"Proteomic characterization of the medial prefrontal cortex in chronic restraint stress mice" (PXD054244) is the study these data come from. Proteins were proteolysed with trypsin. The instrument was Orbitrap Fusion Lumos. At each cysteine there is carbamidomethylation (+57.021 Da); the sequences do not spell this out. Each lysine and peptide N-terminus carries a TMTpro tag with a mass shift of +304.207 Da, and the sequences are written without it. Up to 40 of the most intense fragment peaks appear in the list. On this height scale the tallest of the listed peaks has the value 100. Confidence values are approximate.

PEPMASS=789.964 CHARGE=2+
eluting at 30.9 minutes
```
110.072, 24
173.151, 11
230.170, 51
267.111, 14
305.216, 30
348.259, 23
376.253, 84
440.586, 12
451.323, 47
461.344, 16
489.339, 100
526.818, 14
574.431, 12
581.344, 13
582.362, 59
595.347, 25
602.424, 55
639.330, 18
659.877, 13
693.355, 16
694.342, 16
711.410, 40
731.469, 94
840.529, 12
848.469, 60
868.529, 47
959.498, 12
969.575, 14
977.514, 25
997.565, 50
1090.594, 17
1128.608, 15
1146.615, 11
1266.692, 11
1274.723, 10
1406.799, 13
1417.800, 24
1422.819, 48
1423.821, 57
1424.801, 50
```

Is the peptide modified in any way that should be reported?
No, nothing to report.

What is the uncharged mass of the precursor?
Computed: 1577.913 Da. Method: (m/z − 1.00728) × 2.

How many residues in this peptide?
It has 8 residues.

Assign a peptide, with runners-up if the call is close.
{"ALIEHEMK": "firm"}

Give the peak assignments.
451.323 -> y1 | 582.362 -> y2 | 711.410 -> y3 | 848.469 -> y4 | 977.514 -> y5 | 1090.594 -> y6 | 376.253 -> b1 | 489.339 -> b2 | 602.424 -> b3 | 731.469 -> b4 | 868.529 -> b5 | 997.565 -> b6 | 1128.608 -> b7 | 959.498 -> y5-H2O | 348.259 -> a1 | 461.344 -> a2 | 574.431 -> a3 | 840.529 -> a5 | 969.575 -> a6 | 267.111 -> int(EH) | 110.072 -> Imm-H | 305.216 -> cleaved tag

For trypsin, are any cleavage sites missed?
None were missed.

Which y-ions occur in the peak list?
y1, y2, y3, y4, y5 and y6.